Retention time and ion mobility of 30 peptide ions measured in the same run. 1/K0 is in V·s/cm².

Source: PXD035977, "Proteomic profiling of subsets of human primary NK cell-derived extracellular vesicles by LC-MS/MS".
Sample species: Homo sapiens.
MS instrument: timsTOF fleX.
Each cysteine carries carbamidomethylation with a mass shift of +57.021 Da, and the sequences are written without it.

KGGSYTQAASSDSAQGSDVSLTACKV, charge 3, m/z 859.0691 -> 1/K0 0.977, RT 18.0 min
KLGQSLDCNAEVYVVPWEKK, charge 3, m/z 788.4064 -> 1/K0 1.047, RT 28.2 min
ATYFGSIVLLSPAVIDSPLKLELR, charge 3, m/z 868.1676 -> 1/K0 1.155, RT 58.2 min
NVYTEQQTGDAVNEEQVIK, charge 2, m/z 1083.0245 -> 1/K0 1.203, RT 21.8 min
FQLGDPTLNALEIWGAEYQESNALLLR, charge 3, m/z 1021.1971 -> 1/K0 1.208, RT 62.7 min
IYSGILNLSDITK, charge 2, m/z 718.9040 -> 1/K0 1.024, RT 40.1 min
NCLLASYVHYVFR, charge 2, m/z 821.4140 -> 1/K0 1.155, RT 40.7 min
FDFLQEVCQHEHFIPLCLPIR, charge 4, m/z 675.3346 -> 1/K0 0.938, RT 53.9 min
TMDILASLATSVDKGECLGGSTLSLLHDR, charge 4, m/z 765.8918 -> 1/K0 1.075, RT 54.3 min
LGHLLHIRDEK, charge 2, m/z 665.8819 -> 1/K0 0.995, RT 9.6 min
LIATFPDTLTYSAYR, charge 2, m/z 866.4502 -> 1/K0 1.108, RT 39.5 min
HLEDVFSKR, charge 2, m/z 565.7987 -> 1/K0 0.932, RT 11.5 min
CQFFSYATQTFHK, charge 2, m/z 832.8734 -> 1/K0 1.115, RT 26.6 min
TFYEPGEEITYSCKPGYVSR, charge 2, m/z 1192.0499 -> 1/K0 1.269, RT 25.4 min
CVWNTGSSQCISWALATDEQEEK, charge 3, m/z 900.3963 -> 1/K0 1.098, RT 37.8 min
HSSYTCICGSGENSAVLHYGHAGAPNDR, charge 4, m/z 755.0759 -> 1/K0 0.984, RT 15.9 min
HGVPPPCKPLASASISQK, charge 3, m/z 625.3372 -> 1/K0 0.945, RT 11.7 min
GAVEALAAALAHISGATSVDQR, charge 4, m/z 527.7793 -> 1/K0 0.867, RT 51.2 min
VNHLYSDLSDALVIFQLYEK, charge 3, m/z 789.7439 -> 1/K0 1.061, RT 56.3 min
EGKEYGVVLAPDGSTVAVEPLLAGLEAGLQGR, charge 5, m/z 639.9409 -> 1/K0 0.972, RT 57.1 min
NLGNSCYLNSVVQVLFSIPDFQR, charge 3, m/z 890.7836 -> 1/K0 1.111, RT 64.4 min
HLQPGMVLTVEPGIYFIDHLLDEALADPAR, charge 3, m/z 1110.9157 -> 1/K0 1.246, RT 64.0 min
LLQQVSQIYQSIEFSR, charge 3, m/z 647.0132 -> 1/K0 0.902, RT 45.1 min
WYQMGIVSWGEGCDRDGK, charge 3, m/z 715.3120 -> 1/K0 0.915, RT 33.5 min
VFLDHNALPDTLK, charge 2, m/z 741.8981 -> 1/K0 1.064, RT 27.0 min
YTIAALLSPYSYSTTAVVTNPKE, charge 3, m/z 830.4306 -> 1/K0 1.088, RT 49.4 min
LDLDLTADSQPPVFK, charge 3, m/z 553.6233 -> 1/K0 0.890, RT 39.6 min
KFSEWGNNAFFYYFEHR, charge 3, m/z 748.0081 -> 1/K0 0.981, RT 39.5 min
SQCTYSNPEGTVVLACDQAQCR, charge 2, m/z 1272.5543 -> 1/K0 1.267, RT 24.1 min
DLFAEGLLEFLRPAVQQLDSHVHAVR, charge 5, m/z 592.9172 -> 1/K0 0.892, RT 59.1 min